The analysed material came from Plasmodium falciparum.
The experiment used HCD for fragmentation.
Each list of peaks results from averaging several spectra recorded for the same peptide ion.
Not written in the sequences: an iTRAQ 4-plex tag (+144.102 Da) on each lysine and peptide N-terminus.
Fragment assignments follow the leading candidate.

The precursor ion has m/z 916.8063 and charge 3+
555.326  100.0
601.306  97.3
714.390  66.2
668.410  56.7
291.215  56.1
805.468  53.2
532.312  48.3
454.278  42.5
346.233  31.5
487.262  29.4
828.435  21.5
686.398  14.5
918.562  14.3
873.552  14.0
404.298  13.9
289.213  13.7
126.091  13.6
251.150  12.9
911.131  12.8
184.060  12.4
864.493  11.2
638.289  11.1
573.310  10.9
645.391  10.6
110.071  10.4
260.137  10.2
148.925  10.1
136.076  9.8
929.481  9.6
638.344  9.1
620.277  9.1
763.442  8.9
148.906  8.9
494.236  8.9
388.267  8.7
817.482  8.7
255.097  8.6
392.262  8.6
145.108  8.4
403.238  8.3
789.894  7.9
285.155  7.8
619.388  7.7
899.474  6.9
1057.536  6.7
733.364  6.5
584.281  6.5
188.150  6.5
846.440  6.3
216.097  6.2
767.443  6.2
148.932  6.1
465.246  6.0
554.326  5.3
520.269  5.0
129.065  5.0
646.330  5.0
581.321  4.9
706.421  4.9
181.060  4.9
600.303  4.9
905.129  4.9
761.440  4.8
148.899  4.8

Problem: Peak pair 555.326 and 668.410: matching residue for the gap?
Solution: It works out to 113.084, which fits leucine or isoleucine (L/I) (residue mass 113.084).

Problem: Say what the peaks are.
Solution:
y1: 291.22
y2: 454.28
y3: 555.33
y4: 668.41
y5: 805.47
y5(2+): 403.24
y8(2+): 581.32
y9(2+): 638.34
y12(2+): 789.89
y13(2+): 846.44
b1: 260.14
b3: 487.26
b4: 601.31
b5: 714.39
b6: 828.44
b7: 929.48
b8: 1057.54
b4-NH3: 584.28
a4: 573.31
a5: 686.40
precursor-NH3(3+): 911.13
int(NT): 216.10
int(IH): 251.15
int(NEIH): 494.24
Imm-H: 110.07
Imm-Y: 136.08
intact tag: 145.11

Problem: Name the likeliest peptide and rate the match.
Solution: DLNNINTQLSSENNEIHLTYK - 99%